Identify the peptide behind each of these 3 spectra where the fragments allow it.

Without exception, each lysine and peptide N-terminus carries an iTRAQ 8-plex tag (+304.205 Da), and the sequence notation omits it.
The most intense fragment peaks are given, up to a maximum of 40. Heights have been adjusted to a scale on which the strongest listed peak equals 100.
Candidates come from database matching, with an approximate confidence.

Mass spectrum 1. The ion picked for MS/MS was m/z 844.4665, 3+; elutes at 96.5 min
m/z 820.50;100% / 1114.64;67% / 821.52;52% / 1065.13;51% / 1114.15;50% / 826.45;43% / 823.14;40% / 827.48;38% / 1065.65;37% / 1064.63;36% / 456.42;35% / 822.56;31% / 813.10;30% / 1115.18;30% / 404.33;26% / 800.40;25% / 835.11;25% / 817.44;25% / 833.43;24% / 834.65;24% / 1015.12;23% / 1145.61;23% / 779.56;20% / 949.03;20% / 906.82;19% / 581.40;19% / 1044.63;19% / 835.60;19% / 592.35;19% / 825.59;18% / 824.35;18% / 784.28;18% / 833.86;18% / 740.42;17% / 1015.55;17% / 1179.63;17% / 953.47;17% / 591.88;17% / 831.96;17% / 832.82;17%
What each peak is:
581.40  y5
820.50  y8 +PAA
591.88  y11²⁺ +PQH
1015.12  y19²⁺
1064.63  y20²⁺ +V
404.33  b1 +V
817.44  b5
1145.61  b8 +TLN
1044.63  b17²⁺
1179.63  b20²⁺ +GVL
800.40  b5-NH3
821.52  y8 isotope
Putative peptide: VVTNVTLNFGPQHPAAHGVLR
How sure: 0.90
Monoisotopic mass: 2530.4075 Da
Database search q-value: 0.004

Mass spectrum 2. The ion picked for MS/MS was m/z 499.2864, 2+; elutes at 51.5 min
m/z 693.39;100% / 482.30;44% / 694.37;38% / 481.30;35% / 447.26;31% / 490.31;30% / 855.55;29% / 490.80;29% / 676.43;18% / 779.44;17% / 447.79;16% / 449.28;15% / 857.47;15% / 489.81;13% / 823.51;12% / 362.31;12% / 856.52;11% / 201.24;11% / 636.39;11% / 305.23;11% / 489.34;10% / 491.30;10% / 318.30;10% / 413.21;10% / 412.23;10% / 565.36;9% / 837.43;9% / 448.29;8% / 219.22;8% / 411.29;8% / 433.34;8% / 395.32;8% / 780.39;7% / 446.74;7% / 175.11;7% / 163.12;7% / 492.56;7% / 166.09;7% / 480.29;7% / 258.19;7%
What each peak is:
175.11  y1 +R
565.36  y5
636.39  y6 +A
362.31  b1 +G
433.34  b2 +A
676.43  b5 +GSV
823.51  b6 +F
305.23  y2-NH3
Putative peptide: GAGSVFR
How sure: 0.70

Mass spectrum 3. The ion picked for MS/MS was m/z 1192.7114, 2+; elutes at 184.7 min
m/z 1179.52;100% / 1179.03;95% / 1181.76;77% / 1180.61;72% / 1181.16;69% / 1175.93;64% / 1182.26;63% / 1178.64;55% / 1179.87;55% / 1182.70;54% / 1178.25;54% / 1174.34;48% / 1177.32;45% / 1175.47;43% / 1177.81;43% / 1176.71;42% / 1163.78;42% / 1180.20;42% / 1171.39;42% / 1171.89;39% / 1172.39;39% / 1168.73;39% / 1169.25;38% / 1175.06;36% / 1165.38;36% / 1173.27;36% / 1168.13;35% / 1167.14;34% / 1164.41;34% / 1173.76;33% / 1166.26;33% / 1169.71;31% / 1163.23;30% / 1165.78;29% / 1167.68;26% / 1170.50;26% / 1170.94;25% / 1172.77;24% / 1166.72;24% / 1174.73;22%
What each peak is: none
Putative peptide: no peptide assigned

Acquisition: The sample derives from Rattus norvegicus. Affinity purification of Flag-tagged MEF2A from primary neonatal rat cardiomyocytes was used to define the MEF2A interactome. Recorded for this sample: strain: Sprague Dawley; material: primary neonatal cardiomyocytes; treatment: anti-Flag immunoprecipitation; medium: DMEM/F12 with 10% fetal bovine serum; mixed conditions: 3 Flag-MEF2A transfected and 3 non-transfected control IPs. Protease: trypsin. The mass spectrometer used was Orbitrap Fusion, with CID as the fragmentation method. MS2 resolution: low (0.5 m/z tolerance).